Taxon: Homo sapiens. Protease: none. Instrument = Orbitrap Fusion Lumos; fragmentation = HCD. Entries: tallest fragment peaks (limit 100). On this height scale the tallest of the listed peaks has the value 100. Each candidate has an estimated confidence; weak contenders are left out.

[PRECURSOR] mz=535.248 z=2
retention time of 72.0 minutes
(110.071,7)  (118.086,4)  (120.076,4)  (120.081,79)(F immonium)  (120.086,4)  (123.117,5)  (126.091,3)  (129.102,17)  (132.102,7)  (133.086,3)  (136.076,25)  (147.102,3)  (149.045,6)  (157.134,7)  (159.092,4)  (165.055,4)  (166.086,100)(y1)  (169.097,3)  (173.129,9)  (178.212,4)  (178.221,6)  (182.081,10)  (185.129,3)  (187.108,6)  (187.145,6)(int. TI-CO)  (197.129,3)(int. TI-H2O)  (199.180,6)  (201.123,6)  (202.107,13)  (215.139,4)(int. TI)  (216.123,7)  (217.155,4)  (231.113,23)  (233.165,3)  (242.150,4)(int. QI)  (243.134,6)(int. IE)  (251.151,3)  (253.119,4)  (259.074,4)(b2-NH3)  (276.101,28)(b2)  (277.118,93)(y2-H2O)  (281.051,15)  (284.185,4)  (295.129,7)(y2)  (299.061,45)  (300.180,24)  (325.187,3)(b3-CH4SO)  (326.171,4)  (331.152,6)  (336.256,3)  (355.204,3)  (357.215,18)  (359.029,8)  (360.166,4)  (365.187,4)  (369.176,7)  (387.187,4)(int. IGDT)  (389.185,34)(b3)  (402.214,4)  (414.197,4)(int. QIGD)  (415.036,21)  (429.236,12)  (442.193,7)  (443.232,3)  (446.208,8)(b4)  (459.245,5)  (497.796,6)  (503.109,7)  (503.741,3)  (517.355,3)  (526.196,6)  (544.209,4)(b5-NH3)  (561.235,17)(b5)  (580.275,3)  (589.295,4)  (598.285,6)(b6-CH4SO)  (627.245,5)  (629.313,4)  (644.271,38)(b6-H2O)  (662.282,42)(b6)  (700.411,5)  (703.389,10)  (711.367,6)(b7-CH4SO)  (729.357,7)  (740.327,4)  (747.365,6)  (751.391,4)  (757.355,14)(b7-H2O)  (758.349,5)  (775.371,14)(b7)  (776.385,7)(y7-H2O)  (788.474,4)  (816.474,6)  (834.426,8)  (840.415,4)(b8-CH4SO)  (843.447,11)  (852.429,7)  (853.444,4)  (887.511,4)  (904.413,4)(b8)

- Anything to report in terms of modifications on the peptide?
  Yes. Mods: oxidation on M1.

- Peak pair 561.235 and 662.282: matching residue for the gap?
  Spacing 101.047 -> threonine (T), residue mass 101.048.

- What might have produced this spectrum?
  {"M[Oxidation]QIGDTIEF": "99%"}

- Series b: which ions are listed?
  b2, b3, b4, b5, b6, b7 and b8.